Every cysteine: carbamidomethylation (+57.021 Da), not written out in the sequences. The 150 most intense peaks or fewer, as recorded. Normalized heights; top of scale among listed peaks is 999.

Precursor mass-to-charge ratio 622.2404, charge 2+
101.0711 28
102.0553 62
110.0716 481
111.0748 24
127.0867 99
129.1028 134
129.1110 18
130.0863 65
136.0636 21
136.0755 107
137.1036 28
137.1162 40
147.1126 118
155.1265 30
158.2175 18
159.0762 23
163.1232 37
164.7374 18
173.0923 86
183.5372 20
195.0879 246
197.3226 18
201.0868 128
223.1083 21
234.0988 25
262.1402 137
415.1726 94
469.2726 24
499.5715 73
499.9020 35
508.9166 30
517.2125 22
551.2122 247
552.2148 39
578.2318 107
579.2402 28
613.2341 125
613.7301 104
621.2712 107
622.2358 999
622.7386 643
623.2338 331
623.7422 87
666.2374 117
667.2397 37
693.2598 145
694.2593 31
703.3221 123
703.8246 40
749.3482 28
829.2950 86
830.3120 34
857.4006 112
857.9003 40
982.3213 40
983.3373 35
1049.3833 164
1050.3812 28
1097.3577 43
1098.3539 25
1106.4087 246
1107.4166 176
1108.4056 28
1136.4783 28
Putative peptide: HGGYYN(deam)CEDK 99%
Molecular formula: C52H70N14O20S; Theoretical neutral mass: 1242.4612 Da; Precursor error: +4.1 ppm; Intensity explained: 73%; Source protein: Tissue alpha-L-fucosidase (FUCA1, P04066); Protein positions: 273-282; Neutral mass: 1242.466 Da
Explained peaks: prec 2+ at 622.24; prec 2+ 13C at 622.74; Imm-H at 110.07; y4 at 551.21; b2 at 195.09; y9 at 1106.41; y9 13C at 1107.42; y8 at 1049.38; b6 at 693.26; y2 at 262.14; y1-H2O at 129.10; prec-H2O 2+ at 613.23; y1 at 147.11; y5 at 666.24; b5 at 578.23; Imm-Y at 136.08; prec-H2O 2+ 13C at 613.73; b4 at 415.17; y6 at 829.30; y1-NH3 at 130.09; Imm-E at 102.06; b9 at 1097.36; b8 at 982.32; y4 13C at 552.21; y5 13C at 667.24; b6 13C at 694.26; b5 13C at 579.24; y8 13C at 1050.38; b9 13C at 1098.35; b3-H2O at 234.10; Imm-H 13C at 111.07

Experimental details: The sample comes from Homo sapiens. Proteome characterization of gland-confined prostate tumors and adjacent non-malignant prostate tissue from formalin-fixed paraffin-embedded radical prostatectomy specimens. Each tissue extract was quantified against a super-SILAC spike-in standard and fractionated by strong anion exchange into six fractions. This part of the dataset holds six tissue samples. Sample conditions: material: FFPE prostate tissue; extract: whole cell protein extract; method: super-SILAC spike-in, SAX fractionation, Q Exactive. Precursors were fragmented using HCD.